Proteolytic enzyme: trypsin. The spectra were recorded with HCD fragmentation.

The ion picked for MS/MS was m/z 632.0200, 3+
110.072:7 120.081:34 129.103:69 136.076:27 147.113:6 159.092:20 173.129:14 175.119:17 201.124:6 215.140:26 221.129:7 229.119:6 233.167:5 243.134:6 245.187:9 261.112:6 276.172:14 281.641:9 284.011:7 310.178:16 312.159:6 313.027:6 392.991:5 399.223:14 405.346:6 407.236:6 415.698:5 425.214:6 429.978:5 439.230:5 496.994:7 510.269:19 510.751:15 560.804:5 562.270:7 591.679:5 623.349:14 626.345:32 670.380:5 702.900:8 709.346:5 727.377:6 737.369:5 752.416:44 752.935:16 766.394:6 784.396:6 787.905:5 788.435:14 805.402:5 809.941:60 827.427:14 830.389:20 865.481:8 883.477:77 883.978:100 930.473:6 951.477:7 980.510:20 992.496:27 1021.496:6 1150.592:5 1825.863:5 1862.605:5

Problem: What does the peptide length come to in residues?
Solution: A total of 15 residues.

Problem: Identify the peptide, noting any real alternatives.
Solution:
- KFDVLRAIELFHSYR 0.99

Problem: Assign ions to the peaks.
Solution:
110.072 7 imm. H
120.081 34 imm. F
129.103 69 ?
136.076 27 imm. Y
147.113 6 ?
159.092 20 ?
173.129 14 ?
175.119 17 y(1)
201.124 6 ?
215.140 26 ?
221.129 7 ?
229.119 6 ?
233.167 5 ?
243.134 6 ?
245.187 9 ?
261.112 6 ?
276.172 14 b(2)
281.641 9 y(4)²⁺
284.011 7 ?
310.178 16 ?
312.159 6 ?
313.027 6 ?
392.991 5 ?
399.223 14 ?
405.346 6 ?
407.236 6 b(7)-NH3²⁺
415.698 5 ?
425.214 6 y(3)
429.978 5 ?
439.230 5 ?
496.994 7 ?
510.269 19 ?
510.751 15 ?
560.804 5 ?
562.270 7 y(4)
591.679 5 ?
623.349 14 ?
626.345 32 precursor-NH3³⁺
670.380 5 ?
702.900 8 y(11)²⁺
709.346 5 y(5)
727.377 6 ?
737.369 5 ?
752.416 44 y(12)²⁺
752.935 16 ?
766.394 6 ?
784.396 6 ?
787.905 5 ?
788.435 14 ?
805.402 5 y(6)-NH3
809.941 60 y(13)²⁺
827.427 14 ?
830.389 20 ?
865.481 8 ?
883.477 77 y(14)²⁺
883.978 100 y(14)²⁺ 13C
930.473 6 ?
951.477 7 y(7)
980.510 20 ?
992.496 27 ?
1021.496 6 ?
1150.592 5 ?
1825.863 5 ?
1862.605 5 ?

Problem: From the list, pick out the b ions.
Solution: b2.